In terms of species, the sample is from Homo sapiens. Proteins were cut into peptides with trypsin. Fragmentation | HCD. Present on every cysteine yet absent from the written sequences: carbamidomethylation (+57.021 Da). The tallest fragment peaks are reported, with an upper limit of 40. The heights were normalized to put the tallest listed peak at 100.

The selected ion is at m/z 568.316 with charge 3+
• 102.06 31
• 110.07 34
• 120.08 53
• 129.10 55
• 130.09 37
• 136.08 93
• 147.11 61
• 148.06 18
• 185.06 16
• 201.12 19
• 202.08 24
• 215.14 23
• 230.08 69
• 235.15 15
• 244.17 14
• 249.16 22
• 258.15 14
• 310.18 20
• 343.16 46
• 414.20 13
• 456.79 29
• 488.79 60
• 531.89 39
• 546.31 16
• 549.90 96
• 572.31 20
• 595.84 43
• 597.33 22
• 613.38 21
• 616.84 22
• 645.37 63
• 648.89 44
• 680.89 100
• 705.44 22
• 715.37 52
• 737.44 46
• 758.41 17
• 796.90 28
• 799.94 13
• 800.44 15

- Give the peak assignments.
  y1 +K 147.11
y8^2 488.79
y9^2 +D 546.31
y10^2 +V 595.84
y11^2 +V 645.37
y12^2 +A 680.89
y13^2 +L 737.44
b2 +ND 230.08
b3 +L 343.16
b4 +A 414.20
y1-18 129.10
y1-17 130.09
y8-64^2 456.79
y11-64^2 613.38
y12-64^2 648.89
y13-64^2 705.44
a2 202.08

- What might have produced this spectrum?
  NDLAVVDVRIGM(ox)TRK
P(correct): 0.99

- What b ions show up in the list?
  b2, b3 and b4.

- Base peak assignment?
  It is y12^2 at m/z 680.89: the last 12 residues (AVVDVRIGMTRK), charge 2+.

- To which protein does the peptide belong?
  Nucleolin (NCL, P19338), residues 334 to 348.

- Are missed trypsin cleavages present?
  The peptide has 2, after R9 and R14.